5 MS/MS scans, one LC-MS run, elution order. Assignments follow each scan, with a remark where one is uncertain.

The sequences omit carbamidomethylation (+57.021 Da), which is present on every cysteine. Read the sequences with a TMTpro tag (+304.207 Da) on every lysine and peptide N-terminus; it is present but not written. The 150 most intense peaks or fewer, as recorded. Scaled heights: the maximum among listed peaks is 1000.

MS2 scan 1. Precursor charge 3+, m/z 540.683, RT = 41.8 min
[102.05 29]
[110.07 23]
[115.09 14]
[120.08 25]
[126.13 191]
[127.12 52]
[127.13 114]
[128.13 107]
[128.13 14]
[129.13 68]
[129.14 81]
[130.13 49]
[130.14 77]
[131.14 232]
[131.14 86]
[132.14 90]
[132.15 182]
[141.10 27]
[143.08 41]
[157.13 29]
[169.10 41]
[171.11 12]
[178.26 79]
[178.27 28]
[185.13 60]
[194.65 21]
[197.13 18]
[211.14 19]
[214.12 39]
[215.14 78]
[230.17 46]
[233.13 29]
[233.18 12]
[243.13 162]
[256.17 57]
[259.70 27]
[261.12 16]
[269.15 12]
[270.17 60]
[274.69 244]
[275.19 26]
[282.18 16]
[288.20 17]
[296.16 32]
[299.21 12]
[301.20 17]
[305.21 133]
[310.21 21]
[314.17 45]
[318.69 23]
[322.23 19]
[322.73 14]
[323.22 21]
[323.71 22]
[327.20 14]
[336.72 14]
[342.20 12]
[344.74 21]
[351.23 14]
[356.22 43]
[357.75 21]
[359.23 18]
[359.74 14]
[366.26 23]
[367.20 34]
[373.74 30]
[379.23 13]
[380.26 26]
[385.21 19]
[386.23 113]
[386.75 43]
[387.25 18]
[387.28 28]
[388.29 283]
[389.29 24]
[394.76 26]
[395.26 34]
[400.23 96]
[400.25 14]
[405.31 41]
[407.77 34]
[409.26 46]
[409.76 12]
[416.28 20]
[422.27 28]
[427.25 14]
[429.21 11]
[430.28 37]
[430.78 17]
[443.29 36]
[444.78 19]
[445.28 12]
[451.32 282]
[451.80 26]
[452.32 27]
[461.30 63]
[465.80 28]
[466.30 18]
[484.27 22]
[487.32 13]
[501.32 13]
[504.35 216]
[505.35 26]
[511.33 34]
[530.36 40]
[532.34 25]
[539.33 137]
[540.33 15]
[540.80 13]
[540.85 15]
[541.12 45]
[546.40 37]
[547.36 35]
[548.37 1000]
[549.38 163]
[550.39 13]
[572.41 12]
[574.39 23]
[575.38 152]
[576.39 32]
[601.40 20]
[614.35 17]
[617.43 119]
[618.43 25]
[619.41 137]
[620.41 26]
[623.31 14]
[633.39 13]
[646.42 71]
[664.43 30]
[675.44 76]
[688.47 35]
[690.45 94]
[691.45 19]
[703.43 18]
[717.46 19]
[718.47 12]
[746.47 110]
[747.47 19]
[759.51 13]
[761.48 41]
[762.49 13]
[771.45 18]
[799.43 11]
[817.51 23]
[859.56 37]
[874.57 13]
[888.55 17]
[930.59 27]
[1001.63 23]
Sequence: ISGLRGIAPK
ID confidence: tentative, 55%
Runners-up: none in contention
Observed mass: 1619.027 Da
Fragment ions: y2 at 548.37 | y1 at 451.32 | y2(2+) at 274.69 | reporter ion at 131.14 | reporter ion at 126.13 | reporter ion at 132.15 | y2 13C at 549.38 | y3 at 619.41 | whole tag at 305.21 | reporter ion at 127.13 | reporter ion at 128.13 | reporter ion at 132.14 | reporter ion at 131.14 | reporter ion at 129.14 | reporter ion at 130.14 | b4 at 675.44 | reporter ion at 129.13 | reporter ion at 127.12 | reporter ion at 130.13 | y5-NH3(2+) at 386.75 | y2-H2O at 530.36 | y5(2+) at 395.26 | y1 13C at 452.32 | y2(2+) 13C at 275.19 | y3 13C at 620.41 | y3(2+) at 310.21 | y3-H2O at 601.40 | y5-NH3(2+) 13C at 387.25 | internal-IAP at 282.18 | reporter ion at 128.13 | b2-H2O at 487.32 | b7(2+) at 501.32

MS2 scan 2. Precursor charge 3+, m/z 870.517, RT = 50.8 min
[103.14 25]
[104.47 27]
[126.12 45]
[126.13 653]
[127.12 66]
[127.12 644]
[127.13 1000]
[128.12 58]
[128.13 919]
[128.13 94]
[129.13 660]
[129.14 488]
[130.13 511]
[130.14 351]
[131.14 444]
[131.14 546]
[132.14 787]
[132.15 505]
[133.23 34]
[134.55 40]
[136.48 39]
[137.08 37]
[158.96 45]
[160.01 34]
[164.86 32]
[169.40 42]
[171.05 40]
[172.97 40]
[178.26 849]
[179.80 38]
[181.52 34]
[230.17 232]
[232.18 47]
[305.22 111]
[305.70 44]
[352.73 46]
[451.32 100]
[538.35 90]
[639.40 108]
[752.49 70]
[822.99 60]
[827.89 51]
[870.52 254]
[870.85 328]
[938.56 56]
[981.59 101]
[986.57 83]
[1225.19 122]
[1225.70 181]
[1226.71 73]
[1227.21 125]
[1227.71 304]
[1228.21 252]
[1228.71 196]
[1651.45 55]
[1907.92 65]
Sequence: EKDEEKWLTSK
ID confidence: confident, 98%
Runners-up: none in contention
Modifications: only the fixed ones; Formula: C93[13C]28H197N19[15N]8O34; Species: Mus musculus; Observed mass: 2608.529 Da; Residues the ladder does not order: E1-D3, E4-K6
Fragment ions: reporter ion at 127.13 | reporter ion at 128.13 | reporter ion at 132.14 | reporter ion at 129.13 | reporter ion at 126.13 | reporter ion at 127.12 | reporter ion at 131.14 | reporter ion at 130.13 | reporter ion at 132.15 | reporter ion at 129.14 | reporter ion at 131.14 | reporter ion at 130.14 | parent(3+) 13C at 870.85 | parent(3+) at 870.52 | whole tag at 305.22 | y3 at 639.40 | b3 at 981.59 | y1 at 451.32 | reporter ion at 128.13 | y2 at 538.35 | y4 at 752.49 | reporter ion at 127.12 | reporter ion at 128.12 | y5 at 938.56 | reporter ion at 126.12

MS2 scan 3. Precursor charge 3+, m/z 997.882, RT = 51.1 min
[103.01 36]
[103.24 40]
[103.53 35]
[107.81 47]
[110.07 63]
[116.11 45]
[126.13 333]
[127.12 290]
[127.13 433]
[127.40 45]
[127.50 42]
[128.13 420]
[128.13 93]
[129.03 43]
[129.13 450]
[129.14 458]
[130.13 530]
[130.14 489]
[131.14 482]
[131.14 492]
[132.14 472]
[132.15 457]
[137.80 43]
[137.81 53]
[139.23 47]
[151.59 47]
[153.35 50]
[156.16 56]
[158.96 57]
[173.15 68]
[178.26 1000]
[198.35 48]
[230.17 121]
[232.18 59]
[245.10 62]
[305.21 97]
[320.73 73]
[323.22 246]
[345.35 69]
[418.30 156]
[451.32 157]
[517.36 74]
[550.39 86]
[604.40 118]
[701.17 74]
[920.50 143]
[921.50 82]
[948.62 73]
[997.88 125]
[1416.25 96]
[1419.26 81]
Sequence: not identified
Observed mass: 2990.624 Da

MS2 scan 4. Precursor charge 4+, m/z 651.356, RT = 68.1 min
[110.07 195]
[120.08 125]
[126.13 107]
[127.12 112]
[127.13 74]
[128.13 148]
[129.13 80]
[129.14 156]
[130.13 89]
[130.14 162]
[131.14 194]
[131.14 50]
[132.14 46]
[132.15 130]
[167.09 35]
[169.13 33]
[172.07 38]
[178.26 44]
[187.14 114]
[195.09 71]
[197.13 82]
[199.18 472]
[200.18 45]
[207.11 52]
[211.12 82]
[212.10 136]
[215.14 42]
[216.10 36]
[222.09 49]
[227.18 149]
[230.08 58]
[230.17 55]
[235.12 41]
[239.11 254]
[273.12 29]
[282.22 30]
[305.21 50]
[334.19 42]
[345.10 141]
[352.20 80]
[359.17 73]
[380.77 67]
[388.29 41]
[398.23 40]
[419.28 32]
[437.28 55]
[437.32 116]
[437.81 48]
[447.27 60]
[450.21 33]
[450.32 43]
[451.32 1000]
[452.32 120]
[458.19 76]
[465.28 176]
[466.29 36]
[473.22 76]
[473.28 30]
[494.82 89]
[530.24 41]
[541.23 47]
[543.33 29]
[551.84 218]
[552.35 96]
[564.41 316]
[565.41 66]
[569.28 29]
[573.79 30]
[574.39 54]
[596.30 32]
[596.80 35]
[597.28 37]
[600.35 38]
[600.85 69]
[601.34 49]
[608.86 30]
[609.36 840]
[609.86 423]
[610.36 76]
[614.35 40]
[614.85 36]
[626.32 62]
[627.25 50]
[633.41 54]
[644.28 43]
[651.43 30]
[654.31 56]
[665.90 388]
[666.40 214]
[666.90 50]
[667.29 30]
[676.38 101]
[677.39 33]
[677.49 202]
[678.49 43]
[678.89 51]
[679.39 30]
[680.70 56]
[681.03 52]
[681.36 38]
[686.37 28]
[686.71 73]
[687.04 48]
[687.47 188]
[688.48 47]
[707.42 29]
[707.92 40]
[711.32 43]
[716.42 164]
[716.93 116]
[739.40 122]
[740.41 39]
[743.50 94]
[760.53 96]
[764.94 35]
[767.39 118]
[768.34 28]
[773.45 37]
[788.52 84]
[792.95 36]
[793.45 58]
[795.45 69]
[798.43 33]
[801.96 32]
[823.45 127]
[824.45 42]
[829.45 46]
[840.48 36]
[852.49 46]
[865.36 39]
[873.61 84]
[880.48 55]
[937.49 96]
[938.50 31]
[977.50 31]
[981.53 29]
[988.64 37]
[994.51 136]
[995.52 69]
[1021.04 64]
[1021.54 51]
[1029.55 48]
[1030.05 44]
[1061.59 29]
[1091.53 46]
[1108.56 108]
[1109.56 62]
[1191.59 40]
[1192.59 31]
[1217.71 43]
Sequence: no peptide assigned
Observed mass: 2601.395 Da

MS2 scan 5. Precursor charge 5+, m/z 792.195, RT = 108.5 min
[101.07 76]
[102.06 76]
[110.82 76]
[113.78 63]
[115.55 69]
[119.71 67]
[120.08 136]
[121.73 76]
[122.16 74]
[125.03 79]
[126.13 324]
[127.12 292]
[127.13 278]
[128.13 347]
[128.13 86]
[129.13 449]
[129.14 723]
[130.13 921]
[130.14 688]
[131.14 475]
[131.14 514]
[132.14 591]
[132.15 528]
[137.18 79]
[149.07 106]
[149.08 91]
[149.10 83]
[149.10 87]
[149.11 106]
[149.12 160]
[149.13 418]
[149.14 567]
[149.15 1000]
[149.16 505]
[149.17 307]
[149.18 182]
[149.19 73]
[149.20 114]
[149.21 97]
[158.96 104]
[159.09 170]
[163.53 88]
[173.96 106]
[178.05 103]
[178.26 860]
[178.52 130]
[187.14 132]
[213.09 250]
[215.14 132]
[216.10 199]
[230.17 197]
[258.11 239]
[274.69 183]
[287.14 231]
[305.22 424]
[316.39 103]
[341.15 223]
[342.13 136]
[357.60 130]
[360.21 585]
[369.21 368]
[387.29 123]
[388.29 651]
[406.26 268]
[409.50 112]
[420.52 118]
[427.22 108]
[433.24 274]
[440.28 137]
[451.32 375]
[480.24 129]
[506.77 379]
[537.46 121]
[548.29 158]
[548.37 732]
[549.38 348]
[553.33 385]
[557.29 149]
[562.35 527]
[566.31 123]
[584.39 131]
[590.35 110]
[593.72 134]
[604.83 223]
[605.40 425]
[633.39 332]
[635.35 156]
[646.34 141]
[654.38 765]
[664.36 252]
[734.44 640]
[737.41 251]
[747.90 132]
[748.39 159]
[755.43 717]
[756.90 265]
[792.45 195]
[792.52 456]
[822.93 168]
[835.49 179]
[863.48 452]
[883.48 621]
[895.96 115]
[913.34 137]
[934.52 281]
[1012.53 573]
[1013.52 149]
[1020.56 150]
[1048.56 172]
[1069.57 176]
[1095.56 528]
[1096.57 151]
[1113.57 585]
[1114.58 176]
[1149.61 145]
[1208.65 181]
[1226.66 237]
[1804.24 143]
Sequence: no reliable match
Observed mass: 3955.939 Da

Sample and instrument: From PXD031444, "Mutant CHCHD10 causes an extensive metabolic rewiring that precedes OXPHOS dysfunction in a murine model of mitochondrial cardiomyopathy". Sample: Mus musculus. Sample details: material: heart. Proteolytic enzyme: trypsin. Data were collected with HCD fragmentation on Orbitrap Fusion Lumos.